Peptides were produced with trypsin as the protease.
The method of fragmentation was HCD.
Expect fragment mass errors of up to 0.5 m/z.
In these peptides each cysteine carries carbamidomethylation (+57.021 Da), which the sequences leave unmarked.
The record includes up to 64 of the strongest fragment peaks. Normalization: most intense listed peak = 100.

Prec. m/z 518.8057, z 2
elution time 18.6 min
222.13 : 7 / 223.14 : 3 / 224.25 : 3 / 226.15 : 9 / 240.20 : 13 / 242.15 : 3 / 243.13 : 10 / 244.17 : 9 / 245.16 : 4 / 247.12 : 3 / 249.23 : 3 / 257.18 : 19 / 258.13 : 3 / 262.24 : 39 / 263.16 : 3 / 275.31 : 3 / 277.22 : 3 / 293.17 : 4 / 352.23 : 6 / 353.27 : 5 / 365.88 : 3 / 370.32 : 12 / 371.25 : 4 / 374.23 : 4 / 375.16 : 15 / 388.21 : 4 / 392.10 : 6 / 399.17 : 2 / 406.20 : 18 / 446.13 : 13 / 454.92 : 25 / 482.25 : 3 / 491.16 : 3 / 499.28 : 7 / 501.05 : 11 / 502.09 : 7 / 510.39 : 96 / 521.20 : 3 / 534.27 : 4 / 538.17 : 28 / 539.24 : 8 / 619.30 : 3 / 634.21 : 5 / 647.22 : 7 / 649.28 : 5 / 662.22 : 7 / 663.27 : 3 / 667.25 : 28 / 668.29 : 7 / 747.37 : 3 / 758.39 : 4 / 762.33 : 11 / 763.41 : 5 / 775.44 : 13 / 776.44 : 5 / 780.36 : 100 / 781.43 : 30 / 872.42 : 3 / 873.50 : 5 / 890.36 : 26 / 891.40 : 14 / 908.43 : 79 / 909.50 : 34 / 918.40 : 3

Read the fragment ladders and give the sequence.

The neutral mass is 1035.597 Da for the 2+ precursor at m/z 518.8057.

From a start of water plus a proton (19.018), the y ions read from the C-terminal end:
y2 262.24: +243.22 = a gap that may be D + K/Q, or E + N, or G + W, or R + S (this step gives no order)
y3 375.16: +112.92 = L/I
y4 538.17: +163.01 = Y
y5 667.25: +129.08 = E
y6 780.36: +113.11 = L/I
y7 908.43: +128.07 = K/Q
Mass difference, last y ion to MH+: 128.17 = K/Q

b ions: N-terminus first, starting mass one proton (1.007):
b2 257.18: +256.17 = a mass that would fit K/Q + K/Q
b3 370.32: +113.14 = L/I
b4 499.28: +128.96 = E
b6 775.44: +276.16 = a gap that may be E + F, or E + M(+15.99), or L/I + Y (this step gives no order)
b7 890.36: +114.92 = D
(MH+ - H2O) less the final b ion: 128.23 = K/Q

The peptide in the match is KKIEYLDK, at 1035.596 Da by calculation. Caveat: nothing in these steps tells L from I or K from Q.

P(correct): 0.99
Annotated peaks: 780.36 (y6), 908.43 (y7), 262.24 (y2), 909.50 (y7 iso1), 781.43 (y6 iso1), 538.17 (y4), 667.25 (y5), 890.36 (b7), 454.92 (y7²⁺), 257.18 (b2), 375.16 (y3), 775.44 (b6), 240.20 (b2-NH3), 370.32 (b3), 762.33 (y6-H2O), 539.24 (y4 iso1), 499.28 (b4), 668.29 (y5 iso1), 352.23 (b3-H2O), 649.28 (y5-H2O), 873.50 (b7-NH3), 776.44 (b6 iso1), 758.39 (b6-NH3), 371.25 (b3 iso1), 521.20 (y4-NH3), 872.42 (b7-H2O), 482.25 (b4-NH3)